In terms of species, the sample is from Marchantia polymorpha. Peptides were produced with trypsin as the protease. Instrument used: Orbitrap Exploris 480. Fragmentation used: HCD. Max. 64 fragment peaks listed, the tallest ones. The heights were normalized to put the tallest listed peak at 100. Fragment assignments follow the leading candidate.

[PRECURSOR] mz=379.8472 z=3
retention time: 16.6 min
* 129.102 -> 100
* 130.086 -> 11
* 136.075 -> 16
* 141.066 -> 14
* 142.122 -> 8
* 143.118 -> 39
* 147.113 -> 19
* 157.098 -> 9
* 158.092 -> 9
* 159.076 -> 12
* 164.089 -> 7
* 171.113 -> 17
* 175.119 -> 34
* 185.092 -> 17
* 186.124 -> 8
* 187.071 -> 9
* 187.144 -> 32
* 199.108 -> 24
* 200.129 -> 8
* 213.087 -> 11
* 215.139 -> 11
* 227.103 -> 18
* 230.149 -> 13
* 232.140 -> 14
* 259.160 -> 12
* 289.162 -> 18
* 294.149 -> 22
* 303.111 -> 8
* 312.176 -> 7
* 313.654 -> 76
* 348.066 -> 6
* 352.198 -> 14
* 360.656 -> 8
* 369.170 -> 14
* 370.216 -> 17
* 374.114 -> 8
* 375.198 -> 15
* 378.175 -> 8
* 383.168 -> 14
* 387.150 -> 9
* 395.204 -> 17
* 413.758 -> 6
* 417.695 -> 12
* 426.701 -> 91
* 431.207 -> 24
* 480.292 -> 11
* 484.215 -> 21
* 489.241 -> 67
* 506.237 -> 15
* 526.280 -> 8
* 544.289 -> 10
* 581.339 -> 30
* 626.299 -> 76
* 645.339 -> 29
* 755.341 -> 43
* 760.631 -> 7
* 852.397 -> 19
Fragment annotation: 175.119 [y1 +R]; 289.162 [y2 +N]; 489.241 [y4 +AE]; 626.299 [y5 +H]; 313.654 [y5(2+)]; 755.341 [y6 +E]; 378.175 [y6(2+)]; 852.397 [y7 +P]; 426.701 [y7(2+)]; 484.215 [y8(2+) +D]; 171.113 [b2 +VA]; 158.092 [y1-17]; 369.170 [y6-18(2+)]; 417.695 [y7-18(2+)]; 143.118 [a2]; 159.076 [internal AD-28]; 185.092 [internal DP-28]; 187.071 [internal AD]; 199.108 [internal PE-28]; 213.087 [internal DP]; 227.103 [internal PE]
Top candidate: VADPEHAENR
Match probability: 0.99
Modified residues: none; Formula: C46H72N16O18; Calculated mass: 1136.5210 Da; Intensity explained: 53%; Neutral mass: 1136.520 Da; Cleavage: one end was not made by the enzyme; Order taken from the database: V1-A2, A7-E8